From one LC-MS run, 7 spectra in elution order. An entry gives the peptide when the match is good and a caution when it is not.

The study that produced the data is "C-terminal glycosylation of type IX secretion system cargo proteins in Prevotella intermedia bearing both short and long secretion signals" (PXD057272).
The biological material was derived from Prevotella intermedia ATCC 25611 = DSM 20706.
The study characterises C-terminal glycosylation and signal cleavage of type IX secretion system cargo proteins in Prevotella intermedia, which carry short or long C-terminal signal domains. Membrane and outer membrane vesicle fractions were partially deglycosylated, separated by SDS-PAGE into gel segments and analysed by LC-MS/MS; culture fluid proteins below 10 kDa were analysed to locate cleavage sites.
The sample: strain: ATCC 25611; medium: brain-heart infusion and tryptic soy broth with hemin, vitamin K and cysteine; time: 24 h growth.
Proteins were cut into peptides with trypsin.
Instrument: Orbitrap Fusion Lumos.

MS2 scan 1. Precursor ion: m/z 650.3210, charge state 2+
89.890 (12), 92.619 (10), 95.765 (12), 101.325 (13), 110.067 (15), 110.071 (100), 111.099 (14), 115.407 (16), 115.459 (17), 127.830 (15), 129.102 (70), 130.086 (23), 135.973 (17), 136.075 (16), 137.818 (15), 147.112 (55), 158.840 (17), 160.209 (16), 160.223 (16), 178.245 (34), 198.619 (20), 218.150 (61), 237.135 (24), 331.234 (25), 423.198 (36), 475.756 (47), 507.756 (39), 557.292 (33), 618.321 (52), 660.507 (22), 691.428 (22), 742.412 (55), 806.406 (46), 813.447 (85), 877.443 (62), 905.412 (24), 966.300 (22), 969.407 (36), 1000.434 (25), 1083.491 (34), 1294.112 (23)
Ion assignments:
- 147.112: y1
- 218.150: y2
- 331.234: y3
- 806.406: y7
- 877.443: y8
- 507.756: y9++
- 557.292: y10++
- 423.198: b4
- 969.407: b9
- 129.102: y1-H2O
- 130.086: y1-NH3
- 742.412: y7-CH4SO
- 813.447: y8-CH4SO
- 475.756: y9-CH4SO++
- 905.412: b9-CH4SO
- 618.321: precursor-CH4SO++
- 110.071: imm H
Suggested sequence: ADVHANE[Methyl]M[Oxidation]ALAK (fairly confident, 85%)
Calculated monoisotopic mass: 1298.6289 Da; Bond coverage: 7 of 11; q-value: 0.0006; Order not shown by the fragments: A1-D2, N6-A9

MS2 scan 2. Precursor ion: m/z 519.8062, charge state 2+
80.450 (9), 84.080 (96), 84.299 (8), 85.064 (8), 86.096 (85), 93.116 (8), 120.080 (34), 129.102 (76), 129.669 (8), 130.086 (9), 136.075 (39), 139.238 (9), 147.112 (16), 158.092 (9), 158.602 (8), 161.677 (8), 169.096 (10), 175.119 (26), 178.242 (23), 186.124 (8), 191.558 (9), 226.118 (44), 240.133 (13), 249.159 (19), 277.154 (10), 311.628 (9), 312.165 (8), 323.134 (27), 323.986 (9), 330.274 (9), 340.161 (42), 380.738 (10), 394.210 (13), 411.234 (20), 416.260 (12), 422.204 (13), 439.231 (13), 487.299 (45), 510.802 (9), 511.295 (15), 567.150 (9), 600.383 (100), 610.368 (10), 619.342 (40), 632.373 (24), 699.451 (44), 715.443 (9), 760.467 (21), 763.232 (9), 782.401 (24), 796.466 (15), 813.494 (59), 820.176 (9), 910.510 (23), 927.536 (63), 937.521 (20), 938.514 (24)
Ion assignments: no assignments
Suggested sequence: unassigned

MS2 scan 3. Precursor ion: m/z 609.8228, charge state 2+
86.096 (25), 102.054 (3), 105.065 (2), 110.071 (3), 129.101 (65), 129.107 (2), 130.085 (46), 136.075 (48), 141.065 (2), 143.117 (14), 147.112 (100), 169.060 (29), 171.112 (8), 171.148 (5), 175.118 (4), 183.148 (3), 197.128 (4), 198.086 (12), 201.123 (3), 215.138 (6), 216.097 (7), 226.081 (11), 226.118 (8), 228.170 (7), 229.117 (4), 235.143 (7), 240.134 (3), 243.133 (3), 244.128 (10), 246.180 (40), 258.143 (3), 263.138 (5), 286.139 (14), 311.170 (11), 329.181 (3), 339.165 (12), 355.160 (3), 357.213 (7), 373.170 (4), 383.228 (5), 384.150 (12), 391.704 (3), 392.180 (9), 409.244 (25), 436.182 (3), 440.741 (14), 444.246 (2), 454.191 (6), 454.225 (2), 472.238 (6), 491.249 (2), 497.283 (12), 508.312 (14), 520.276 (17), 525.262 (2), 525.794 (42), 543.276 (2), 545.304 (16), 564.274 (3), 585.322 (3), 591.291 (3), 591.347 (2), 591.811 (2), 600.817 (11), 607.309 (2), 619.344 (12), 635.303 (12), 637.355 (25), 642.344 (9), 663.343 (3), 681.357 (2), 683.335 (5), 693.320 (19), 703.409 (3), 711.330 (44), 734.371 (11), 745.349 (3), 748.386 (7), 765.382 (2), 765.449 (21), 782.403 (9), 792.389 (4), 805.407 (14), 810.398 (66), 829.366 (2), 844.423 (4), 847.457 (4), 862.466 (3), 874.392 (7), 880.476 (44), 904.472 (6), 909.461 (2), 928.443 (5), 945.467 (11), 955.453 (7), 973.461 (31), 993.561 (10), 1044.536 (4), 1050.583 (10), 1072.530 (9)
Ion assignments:
- 147.112: y1
- 246.180: y2
- 409.244: y3
- 508.312: y4
- 637.355: y5
- 765.449: y6
- 383.228: y6++
- 880.476: y7
- 440.741: y7++
- 993.561: y8
- 497.283: y8++
- 1050.583: y9
- 525.794: y9++
- 169.060: b2
- 226.081: b3
- 339.165: b4
- 454.191: b5
- 711.330: b7
- 810.398: b8
- 973.461: b9
- 1072.530: b10
- 129.101: y1-H2O
- 130.085: y1-NH3
- 228.170: y2-H2O
- 619.344: y5-H2O
- 862.466: y7-H2O
- 436.182: b5-H2O
- 564.274: b6-H2O
- 693.320: b7-H2O
- 792.389: b8-H2O
- 955.453: b9-H2O
- 141.065: a2
- 198.086: a3
- 311.170: a4
- 683.335: a7
- 782.403: a8
- 945.467: a9
- 1044.536: a10
- 600.817: precursor-H2O++
- 143.117: int GL-CO
- 171.112: int GL
- 201.123: int LD-CO
- 229.117: int LD
- 235.143: int VY-CO
- 240.134: int KE-H2O
- 244.128: int DK
- 258.143: int KE
- 263.138: int VY
- 286.139: int GLD
- 355.160: int DKE-H2O
- 357.213: int LDK
- 373.170: int DKE
- 392.180: int EVY
- 472.238: int DKEV
- 491.249: int EVYV
- 520.276: int KEVY
- 86.096: imm L/I
- 102.054: imm E
- 136.075: imm Y
Suggested sequence: GE[Dehydrated]GLDKEVYVK (fairly confident, 90%)
Calculated monoisotopic mass: 1217.6292 Da; Bond coverage: 9 of 10; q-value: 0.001; Order not shown by the fragments: G1-E2

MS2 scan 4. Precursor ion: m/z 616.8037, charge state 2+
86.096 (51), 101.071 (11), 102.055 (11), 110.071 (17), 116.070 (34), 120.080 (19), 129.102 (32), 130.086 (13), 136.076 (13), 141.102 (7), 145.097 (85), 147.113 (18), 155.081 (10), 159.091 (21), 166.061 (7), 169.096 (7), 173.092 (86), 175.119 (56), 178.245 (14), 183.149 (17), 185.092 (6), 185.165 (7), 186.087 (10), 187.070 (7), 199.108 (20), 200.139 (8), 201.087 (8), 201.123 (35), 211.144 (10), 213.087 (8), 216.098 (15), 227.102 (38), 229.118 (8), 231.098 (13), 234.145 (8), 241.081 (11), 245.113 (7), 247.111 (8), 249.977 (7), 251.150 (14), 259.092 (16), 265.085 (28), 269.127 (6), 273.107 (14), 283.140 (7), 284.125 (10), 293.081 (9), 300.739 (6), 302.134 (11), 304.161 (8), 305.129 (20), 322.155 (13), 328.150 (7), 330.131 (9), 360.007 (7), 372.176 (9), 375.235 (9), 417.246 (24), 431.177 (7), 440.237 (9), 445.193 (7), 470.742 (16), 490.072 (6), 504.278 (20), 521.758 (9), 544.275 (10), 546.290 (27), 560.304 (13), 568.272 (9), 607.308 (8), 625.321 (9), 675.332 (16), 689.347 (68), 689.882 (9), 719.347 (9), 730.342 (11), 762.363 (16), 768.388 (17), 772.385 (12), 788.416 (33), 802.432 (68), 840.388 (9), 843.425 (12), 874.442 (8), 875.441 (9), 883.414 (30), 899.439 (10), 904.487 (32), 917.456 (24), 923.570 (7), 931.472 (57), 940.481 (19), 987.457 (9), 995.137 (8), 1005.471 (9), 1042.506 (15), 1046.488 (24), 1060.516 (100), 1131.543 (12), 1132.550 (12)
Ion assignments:
- 175.119: y1
- 304.161: y2
- 417.246: y3
- 560.304: y4
- 689.347: y5
- 802.432: y6
- 931.472: y7
- 1060.516: y8
- 1131.543: y9
- 173.092: b2
- 302.134: b3
- 431.177: b4
- 1042.506: y8-H2O
- 521.758: y8-H2O++
- 155.081: b2-H2O
- 284.125: b3-H2O
- 145.097: a2
- 330.131: int AEE
- 372.176: int EEI
- 86.096: imm L/I
- 102.055: imm E
- 1132.550: y9 iso1
Suggested sequence: TAEEIEE[Methyl]LER (tentative, 50%); TAEEIE[Methyl]ELER (doubtful, 35%)
The fragments leave the site open.

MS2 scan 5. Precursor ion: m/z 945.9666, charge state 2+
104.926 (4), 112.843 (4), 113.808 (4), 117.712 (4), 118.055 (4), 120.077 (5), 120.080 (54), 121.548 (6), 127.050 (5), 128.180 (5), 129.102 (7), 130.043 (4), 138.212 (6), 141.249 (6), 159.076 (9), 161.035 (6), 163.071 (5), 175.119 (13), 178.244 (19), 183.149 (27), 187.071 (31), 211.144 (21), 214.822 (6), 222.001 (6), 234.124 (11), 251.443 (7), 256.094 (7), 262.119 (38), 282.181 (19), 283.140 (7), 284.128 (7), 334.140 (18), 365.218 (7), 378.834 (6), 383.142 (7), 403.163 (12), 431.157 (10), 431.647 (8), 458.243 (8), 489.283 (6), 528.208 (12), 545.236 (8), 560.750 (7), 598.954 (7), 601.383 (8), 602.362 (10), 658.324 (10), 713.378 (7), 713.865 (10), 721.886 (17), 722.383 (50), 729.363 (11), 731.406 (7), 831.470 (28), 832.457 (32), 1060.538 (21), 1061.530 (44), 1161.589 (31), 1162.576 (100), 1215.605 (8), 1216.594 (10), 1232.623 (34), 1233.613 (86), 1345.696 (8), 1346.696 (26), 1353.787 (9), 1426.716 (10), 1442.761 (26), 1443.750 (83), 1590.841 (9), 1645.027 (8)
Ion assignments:
- 175.119: y1
- 489.283: y4
- 602.362: y5
- 731.406: y6
- 832.457: y7
- 1061.530: y9
- 1162.576: y10
- 1233.613: y11
- 1346.696: y12
- 1443.750: y13
- 722.383: y13++
- 187.071: b2
- 334.140: b3
- 545.236: b5
- 658.324: b6
- 729.363: b7
- 1215.605: y11-H2O
- 1216.594: y11-NH3
- 1426.716: y13-NH3
- 713.378: y13-H2O++
- 713.865: y13-NH3++
- 431.157: b4-NH3
- 528.208: b5-NH3
- 159.076: a2
- 183.149: int PL-CO
- 211.144: int PL
- 234.124: int FN-CO
- 262.119: int FN
- 282.181: int PLA
- 120.080: imm F
Suggested sequence: GEFNPLATNDTELGKQ[Deamidated]R (fairly confident, 90%)
Calculated monoisotopic mass: 1889.9119 Da; Bond coverage: 12 of 16; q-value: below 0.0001; Order not shown by the fragments: G1-E2, N9-D10, G14-Q16

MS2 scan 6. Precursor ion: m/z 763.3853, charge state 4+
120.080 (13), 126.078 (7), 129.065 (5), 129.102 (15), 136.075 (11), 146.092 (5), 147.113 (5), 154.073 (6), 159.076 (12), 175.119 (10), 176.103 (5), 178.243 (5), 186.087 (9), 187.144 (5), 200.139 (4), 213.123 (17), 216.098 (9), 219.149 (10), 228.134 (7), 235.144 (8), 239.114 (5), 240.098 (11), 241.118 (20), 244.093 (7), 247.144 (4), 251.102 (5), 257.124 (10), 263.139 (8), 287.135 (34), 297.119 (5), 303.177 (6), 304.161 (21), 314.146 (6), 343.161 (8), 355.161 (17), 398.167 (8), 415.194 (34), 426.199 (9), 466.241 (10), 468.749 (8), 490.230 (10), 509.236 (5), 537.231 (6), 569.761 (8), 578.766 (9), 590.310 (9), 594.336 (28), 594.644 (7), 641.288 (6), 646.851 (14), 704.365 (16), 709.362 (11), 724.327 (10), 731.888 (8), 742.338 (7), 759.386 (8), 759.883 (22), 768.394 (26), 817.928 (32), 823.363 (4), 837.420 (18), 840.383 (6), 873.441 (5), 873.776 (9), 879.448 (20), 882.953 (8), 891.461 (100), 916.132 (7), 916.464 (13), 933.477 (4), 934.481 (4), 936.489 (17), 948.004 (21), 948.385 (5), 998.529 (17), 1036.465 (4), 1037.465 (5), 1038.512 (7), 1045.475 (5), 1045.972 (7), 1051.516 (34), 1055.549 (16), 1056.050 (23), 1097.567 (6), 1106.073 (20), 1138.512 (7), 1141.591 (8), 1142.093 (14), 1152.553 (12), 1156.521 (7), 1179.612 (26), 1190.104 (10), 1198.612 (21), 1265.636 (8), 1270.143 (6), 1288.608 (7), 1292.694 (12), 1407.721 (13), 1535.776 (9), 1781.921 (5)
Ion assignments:
- 175.119: y1
- 303.177: y2
- 466.241: y3
- 594.336: y4
- 709.362: y5
- 837.420: y6
- 936.489: y7
- 468.749: y7++
- 1051.516: y8
- 1179.612: y9
- 590.310: y9++
- 1292.694: y10
- 646.851: y10++
- 1407.721: y11
- 704.365: y11++
- 1535.776: y12
- 768.394: y12++
- 817.928: y13++
- 1781.921: y14
- 891.461: y14++
- 594.644: y14+++
- 948.004: y15++
- 998.529: y16++
- 1055.549: y17++
- 1106.073: y18++
- 1141.591: y19++
- 1198.612: y20++
- 1270.143: y21++
- 879.448: y22+++
- 159.076: b2
- 287.135: b3
- 415.194: b4
- 840.383: b8
- 1156.521: b11
- 759.386: y12-H2O++
- 759.883: y12-NH3++
- 882.953: y14-NH3++
- 1097.567: y18-NH3++
- 1190.104: y20-NH3++
- 398.167: b4-NH3
- 823.363: b8-NH3
- 1037.465: b10-H2O
- 1138.512: b11-H2O
- 186.087: int GQ
- 200.139: int VQ-CO
- 213.123: int PE[Methyl]-CO
- 216.098: int TN
- 219.149: int FV-CO
- 228.134: int VQ
- 241.118: int PE[Methyl]
- 244.093: int QD
- 247.144: int FV
- 257.124: int QQ
- 314.146: int GQQ
- 343.161: int VQD
- 355.161: int PE[Methyl]N
- 426.199: int PE[Methyl]NA
- 490.230: int FVQD
- 641.288: int PE[Methyl]NATN
- 120.080: imm F
- 136.075: imm Y
- 1056.050: y17++ iso1
- 1142.093: y19++ iso1
Suggested sequence: TGQQPE[Methyl]NATNTIFVQDIKDVQDKYQR (fairly confident, 90%)
Calculated monoisotopic mass: 3049.5105 Da; Bond coverage: 24 of 25; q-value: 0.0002; Protein: Peptidase (D2S45_09500, A0A3R7W091); Position in protein: 373-398; Order not shown by the fragments: T1-G2

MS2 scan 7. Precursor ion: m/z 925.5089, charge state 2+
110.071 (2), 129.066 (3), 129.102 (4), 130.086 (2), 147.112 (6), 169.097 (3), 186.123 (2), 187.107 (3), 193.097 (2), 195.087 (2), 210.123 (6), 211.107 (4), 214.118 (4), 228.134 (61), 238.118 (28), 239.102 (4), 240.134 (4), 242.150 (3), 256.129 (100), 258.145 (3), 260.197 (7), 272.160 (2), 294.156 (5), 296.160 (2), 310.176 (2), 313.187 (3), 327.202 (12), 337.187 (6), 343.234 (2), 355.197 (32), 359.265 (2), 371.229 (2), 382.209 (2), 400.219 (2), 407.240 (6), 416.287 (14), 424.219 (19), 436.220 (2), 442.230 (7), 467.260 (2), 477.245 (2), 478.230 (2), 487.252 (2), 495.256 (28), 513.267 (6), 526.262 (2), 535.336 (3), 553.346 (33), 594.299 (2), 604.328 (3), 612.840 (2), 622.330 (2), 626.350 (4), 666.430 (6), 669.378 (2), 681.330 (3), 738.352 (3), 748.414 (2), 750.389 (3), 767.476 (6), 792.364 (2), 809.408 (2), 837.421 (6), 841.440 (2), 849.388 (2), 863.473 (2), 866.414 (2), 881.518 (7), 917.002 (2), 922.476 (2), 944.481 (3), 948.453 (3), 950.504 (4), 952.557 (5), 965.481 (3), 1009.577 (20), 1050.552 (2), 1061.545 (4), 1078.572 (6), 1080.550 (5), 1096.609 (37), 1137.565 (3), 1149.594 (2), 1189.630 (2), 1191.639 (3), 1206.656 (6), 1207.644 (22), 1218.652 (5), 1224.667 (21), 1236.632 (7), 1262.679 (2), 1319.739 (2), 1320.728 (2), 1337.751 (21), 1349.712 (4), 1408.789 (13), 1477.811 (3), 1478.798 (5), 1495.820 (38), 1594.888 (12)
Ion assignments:
- 147.112: y1
- 260.197: y2
- 359.265: y3
- 416.287: y4
- 553.346: y5
- 666.430: y6
- 767.476: y7
- 881.518: y8
- 952.557: y9
- 1009.577: y10
- 1096.609: y11
- 1224.667: y12
- 612.840: y12++
- 1337.751: y13
- 669.378: y13++
- 1408.789: y14
- 1495.820: y15
- 748.414: y15++
- 1594.888: y16
- 256.129: b2
- 355.197: b3
- 442.230: b4
- 513.267: b5
- 626.350: b6
- 841.440: b8
- 129.102: y1-H2O
- 130.086: y1-NH3
- 1206.656: y12-H2O
- 1207.644: y12-NH3
- 604.328: y12-NH3++
- 1319.739: y13-H2O
- 1320.728: y13-NH3
- 1477.811: y15-H2O
- 1478.798: y15-NH3
- 238.118: b2-H2O
- 239.102: b2-NH3
- 337.187: b3-H2O
- 424.219: b4-H2O
- 495.256: b5-H2O
- 129.066: a1
- 228.134: a2
- 327.202: a3
- 917.002: precursor-NH3++
- 169.097: int VS-H2O
- 187.107: int VS
- 195.087: int HG
- 240.134: int VSA-H2O
- 242.150: int LQ
- 258.145: int VSA
- 272.160: int SAL
- 294.156: int HGV
- 313.187: int ALQ
- 371.229: int VSAL
- 400.219: int SALQ
- 407.240: int IHGV
- 110.071: imm H
Suggested sequence: [Acetyl]-NVVSALQSGANTIHGVLK (fairly confident, 85%)
Calculated monoisotopic mass: 1849.0058 Da; Bond coverage: 16 of 17; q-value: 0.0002; Protein: Large ribosomal subunit protein uL10 (CLI71_05940, A0A1P8JJN0); Position in protein: 148-165; Order not shown by the fragments: N1-V2